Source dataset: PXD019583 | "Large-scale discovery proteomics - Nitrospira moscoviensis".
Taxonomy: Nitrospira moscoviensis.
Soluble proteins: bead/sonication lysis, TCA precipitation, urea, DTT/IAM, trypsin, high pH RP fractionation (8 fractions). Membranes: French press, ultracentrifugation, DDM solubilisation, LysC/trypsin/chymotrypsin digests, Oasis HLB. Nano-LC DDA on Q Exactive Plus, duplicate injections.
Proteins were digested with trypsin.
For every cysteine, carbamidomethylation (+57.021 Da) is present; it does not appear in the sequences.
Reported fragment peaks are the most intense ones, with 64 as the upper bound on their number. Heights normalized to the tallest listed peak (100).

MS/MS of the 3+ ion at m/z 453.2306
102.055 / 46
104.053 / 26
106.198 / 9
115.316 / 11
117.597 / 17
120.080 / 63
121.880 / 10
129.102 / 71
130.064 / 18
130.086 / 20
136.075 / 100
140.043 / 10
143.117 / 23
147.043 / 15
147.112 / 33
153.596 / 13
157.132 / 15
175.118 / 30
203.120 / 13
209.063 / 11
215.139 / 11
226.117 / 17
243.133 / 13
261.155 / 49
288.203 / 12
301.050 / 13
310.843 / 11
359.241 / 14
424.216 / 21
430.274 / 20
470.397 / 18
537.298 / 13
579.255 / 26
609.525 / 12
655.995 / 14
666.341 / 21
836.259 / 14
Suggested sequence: DKFMGLELYNK
Certainty: confident, 99%
Elemental formula: C62H96N14O18S; Calculated mass: 1356.6748 Da; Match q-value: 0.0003; Protein match: D-3-phosphoglycerate dehydrogenase (serA, A0A0K2GHQ9); Location: 134-144; Precursor neutral mass: 1356.670 Da; Order not fixed by the main ion series: D1-G5
Explained peaks:
102.055 / 46 Imm-E
104.053 / 26 Imm-M
106.198 / 9 unknown
115.316 / 11 unknown
117.597 / 17 unknown
120.080 / 63 Imm-F
121.880 / 10 unknown
129.102 / 71 y_1-H2O
130.064 / 18 unknown
130.086 / 20 y_1-NH3
136.075 / 100 Imm-Y
140.043 / 10 unknown
143.117 / 23 unknown
147.043 / 15 unknown
147.112 / 33 y_1
153.596 / 13 unknown
157.132 / 15 unknown
175.118 / 30 unknown
203.120 / 13 unknown
209.063 / 11 unknown
215.139 / 11 internal LE-CO
226.117 / 17 b_2-H2O
243.133 / 13 internal LE
261.155 / 49 y_2
288.203 / 12 unknown
301.050 / 13 unknown
310.843 / 11 unknown
359.241 / 14 unknown
424.216 / 21 y_3
430.274 / 20 unknown
470.397 / 18 unknown
537.298 / 13 y_4
579.255 / 26 b_5
609.525 / 12 unknown
655.995 / 14 unknown
666.341 / 21 y_5
836.259 / 14 unknown